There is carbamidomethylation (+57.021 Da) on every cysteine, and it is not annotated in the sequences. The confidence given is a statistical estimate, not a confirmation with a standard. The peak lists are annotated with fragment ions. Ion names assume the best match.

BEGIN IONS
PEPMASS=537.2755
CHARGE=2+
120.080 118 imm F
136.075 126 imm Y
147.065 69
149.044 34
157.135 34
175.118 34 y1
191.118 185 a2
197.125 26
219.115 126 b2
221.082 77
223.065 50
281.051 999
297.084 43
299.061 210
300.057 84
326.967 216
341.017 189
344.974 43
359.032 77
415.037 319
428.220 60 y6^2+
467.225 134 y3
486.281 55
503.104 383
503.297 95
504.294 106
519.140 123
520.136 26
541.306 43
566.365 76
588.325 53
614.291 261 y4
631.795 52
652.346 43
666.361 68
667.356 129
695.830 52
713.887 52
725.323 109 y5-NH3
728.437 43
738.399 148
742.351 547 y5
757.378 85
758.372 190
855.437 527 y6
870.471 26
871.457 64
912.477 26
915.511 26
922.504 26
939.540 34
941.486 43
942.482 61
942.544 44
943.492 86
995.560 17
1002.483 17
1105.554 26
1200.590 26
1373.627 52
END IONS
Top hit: AFLQFYER
Match confidence: high
Modified residues: none | Error: +2.1 ppm | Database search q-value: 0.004 | Order not shown by the fragments: A1-F2, Y6-E7

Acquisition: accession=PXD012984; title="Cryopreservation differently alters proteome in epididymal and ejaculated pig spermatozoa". This sample is of Sus scrofa domesticus origin. Recorded for this sample: material: spermatozoa. Enzyme used for proteolysis: trypsin. The data come from TripleTOF 5600.